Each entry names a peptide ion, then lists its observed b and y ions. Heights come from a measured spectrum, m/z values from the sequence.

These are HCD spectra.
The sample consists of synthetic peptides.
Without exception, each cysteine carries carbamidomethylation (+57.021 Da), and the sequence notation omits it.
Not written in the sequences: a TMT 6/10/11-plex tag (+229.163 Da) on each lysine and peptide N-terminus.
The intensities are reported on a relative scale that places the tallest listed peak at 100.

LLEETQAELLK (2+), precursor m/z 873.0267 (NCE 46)
343.254 = 100 (b1)
376.276 = 45 (y1)
456.338 = 44 (b2)
489.360 = 20 (y2)
585.381 = 43 (b3)
602.444 = 10 (y3)
714.424 = 29 (b4)
731.486 = 4 (y4)
802.524 = 4 (y5)
815.471 = 11 (b5)
943.530 = 11 (b6)
1014.567 = 7 (b7)
1143.609 = 5 (b8)

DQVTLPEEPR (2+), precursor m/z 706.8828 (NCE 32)
175.119 = 11 (y1)
272.172 = 100 (y2)
345.197 = 18 (b1)
401.214 = 12 (y3)
473.256 = 15 (b2)
572.324 = 16 (b3)
627.310 = 13 (y5)
673.372 = 21 (b4)
740.394 = 4 (y6)
786.456 = 40 (b5)
841.441 = 11 (y7)
883.509 = 1 (b6)
940.510 = 6 (y8)
1012.551 = 13 (b7)
1068.568 = 13 (y9)
1141.594 = 31 (b8)
1238.647 = 2 (b9)

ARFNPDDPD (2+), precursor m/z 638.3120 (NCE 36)
231.098 = 17 (y2)
301.207 = 1 (b1)
346.124 = 2 (y3)
359.714 = 5 (b4++)
408.240 = 4 (b5++)
457.308 = 2 (b2)
465.753 = 29 (b6++)
523.267 = 100 (b7++)
558.204 = 1 (y5)
571.793 = 2 (b8++)
718.420 = 3 (b4)
930.500 = 2 (b6)
1045.526 = 5 (b7)

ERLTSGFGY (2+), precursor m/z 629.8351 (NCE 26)
182.081 = 36 (y1)
239.103 = 58 (y2)
359.213 = 9 (b1)
365.226 = 9 (b4++)
386.171 = 12 (y3)
408.742 = 13 (b5++)
437.253 = 20 (b6++)
443.193 = 4 (y4)
510.787 = 81 (b7++)
515.314 = 8 (b2)
530.225 = 5 (y5)
539.298 = 100 (b8++)
628.398 = 7 (b3)
729.446 = 7 (b4)
816.478 = 3 (b5)
873.499 = 16 (b6)
900.457 = 21 (y8)
1020.568 = 37 (b7)
1077.589 = 23 (b8)

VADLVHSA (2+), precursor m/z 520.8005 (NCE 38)
177.087 = 5 (y2)
314.146 = 24 (y3)
329.239 = 9 (b1)
400.276 = 5 (b2)
432.761 = 10 (b6++)
476.277 = 6 (b7++)
515.303 = 92 (b3)
628.387 = 100 (b4)
727.455 = 85 (b5)

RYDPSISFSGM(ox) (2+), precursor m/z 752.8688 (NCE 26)
166.053 = 11 (y1)
223.075 = 11 (y2)
310.107 = 12 (y3)
386.271 = 2 (b1)
424.727 = 2 (b5++)
457.175 = 5 (y4)
481.269 = 5 (b6++)
524.785 = 7 (b7++)
544.207 = 7 (y5)
549.335 = 2 (b2)
598.319 = 9 (b8++)
641.835 = 17 (b9++)
657.291 = 1 (y6)
664.362 = 100 (b3)
670.346 = 11 (b10++)
841.376 = 41 (y8)
848.446 = 3 (b5)
961.530 = 10 (b6)
1048.562 = 7 (b7)
1195.631 = 6 (b8)
1282.663 = 5 (b9)
1339.684 = 4 (b10)

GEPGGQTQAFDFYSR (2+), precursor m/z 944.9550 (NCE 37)
175.119 = 23 (y1)
262.151 = 6 (y2)
287.192 = 25 (b1)
416.234 = 85 (b2)
425.214 = 7 (y3)
513.287 = 6 (b3)
570.308 = 10 (b4)
572.283 = 100 (y4)
627.330 = 12 (b5)
687.310 = 9 (y5)
755.389 = 22 (b6)
834.378 = 7 (y6)
856.436 = 11 (b7)
905.415 = 12 (y7)
984.495 = 14 (b8)
1033.474 = 4 (y8)
1055.532 = 12 (b9)
1134.521 = 10 (y9)
1202.600 = 5 (b10)
1262.580 = 3 (y10)
1317.627 = 22 (b11)
1319.601 = 6 (y11)
1376.623 = 7 (y12)
1464.696 = 3 (b12)
1473.676 = 49 (y13)
1602.718 = 3 (y14)
1714.791 = 6 (b14)

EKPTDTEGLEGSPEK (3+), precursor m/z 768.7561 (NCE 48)
253.163 = 1 (y2++)
301.689 = 12 (y3++)
358.739 = 20 (b2++)
359.213 = 57 (b1)
376.276 = 84 (y1)
407.265 = 3 (b3++)
457.789 = 7 (b4++)
505.318 = 36 (y2)
515.303 = 100 (b5++)
565.827 = 11 (b6++)
602.371 = 52 (y3)
630.348 = 13 (b7++)
658.859 = 19 (b8++)
716.471 = 16 (b2)
746.425 = 14 (y5)
875.467 = 10 (y6)
973.528 = 2 (y14++)
1029.598 = 9 (b5)
1045.573 = 1 (y8)
1316.710 = 2 (b8)

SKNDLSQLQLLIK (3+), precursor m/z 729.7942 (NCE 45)
317.202 = 4 (b1)
337.734 = 2 (b2++)
376.276 = 47 (y1)
394.755 = 3 (b3++)
452.269 = 100 (b4++)
489.360 = 31 (y2)
508.811 = 15 (b5++)
552.327 = 23 (b6++)
602.444 = 18 (y3)
616.356 = 34 (b7++)
672.898 = 9 (b8++)
674.460 = 1 (b2)
715.528 = 10 (y4)
736.927 = 6 (b9++)
788.503 = 2 (b3)
843.586 = 3 (y5)
903.530 = 19 (b4)
956.671 = 1 (y6)
1016.614 = 4 (b5)
1103.646 = 5 (b6)
1231.705 = 4 (b7)